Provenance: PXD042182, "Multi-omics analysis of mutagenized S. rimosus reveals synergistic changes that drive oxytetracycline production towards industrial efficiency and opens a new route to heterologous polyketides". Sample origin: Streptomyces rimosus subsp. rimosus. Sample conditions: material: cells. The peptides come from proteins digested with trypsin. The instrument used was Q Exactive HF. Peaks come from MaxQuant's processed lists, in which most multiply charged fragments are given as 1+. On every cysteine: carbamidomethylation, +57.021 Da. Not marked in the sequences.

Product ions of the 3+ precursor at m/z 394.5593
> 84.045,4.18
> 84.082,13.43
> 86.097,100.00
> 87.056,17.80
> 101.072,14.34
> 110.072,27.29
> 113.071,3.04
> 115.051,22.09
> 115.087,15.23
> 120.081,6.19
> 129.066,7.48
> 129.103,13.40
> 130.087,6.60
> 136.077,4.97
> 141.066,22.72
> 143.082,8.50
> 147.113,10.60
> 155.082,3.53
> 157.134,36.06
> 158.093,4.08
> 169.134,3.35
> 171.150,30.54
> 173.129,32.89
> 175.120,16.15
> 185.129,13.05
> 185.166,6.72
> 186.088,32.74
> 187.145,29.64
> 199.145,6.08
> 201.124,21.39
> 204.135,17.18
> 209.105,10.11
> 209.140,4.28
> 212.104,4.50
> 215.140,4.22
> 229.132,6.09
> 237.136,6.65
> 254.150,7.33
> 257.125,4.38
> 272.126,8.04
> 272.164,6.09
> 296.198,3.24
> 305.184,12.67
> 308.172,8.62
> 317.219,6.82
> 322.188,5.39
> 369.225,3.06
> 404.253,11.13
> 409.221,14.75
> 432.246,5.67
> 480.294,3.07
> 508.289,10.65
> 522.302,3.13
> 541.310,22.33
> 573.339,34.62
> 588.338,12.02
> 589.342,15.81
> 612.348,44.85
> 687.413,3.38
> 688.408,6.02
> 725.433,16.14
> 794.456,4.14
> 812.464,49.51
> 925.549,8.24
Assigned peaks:
147.113: y1 +K
204.135: y2 +G
305.184: y3 +T
404.253: y4 +V
541.310: y5 +H
612.348: y6 +A
725.433: y7 +I
812.464: y8 +S
925.549: y9 +L
115.051: b2 +GG
186.088: b3 +A
257.125: b4 +A
129.103: y1-H2O
130.087: y1-NH3
794.456: y8-H2O
87.056: a2
158.093: a3
229.132: a4
101.072: internal-GA-CO
115.087: internal-AA-CO
129.066: internal-GA
143.082: internal-AA
157.134: internal-AL-CO
173.129: internal-LS-CO
185.129: internal-AL
201.124: internal-LS
209.105: internal-AH
209.140: internal-HV-CO
237.136: internal-HV
254.150: internal-ALS-H2O
272.164: internal-ALS
308.172: internal-AHV
322.188: internal-IAH
409.221: internal-SIAH
84.082: immonium K-NH3
86.097: immonium L/I
110.072: immonium H
Rank 1: GGAALSIAHVTGK - 99%
Molecular formula: C51H88N16O16; Calculated mass: 1180.6564 Da; Precursor mass error: -0.3 ppm; Explained intensity: 72%; Order not shown by the fragments: none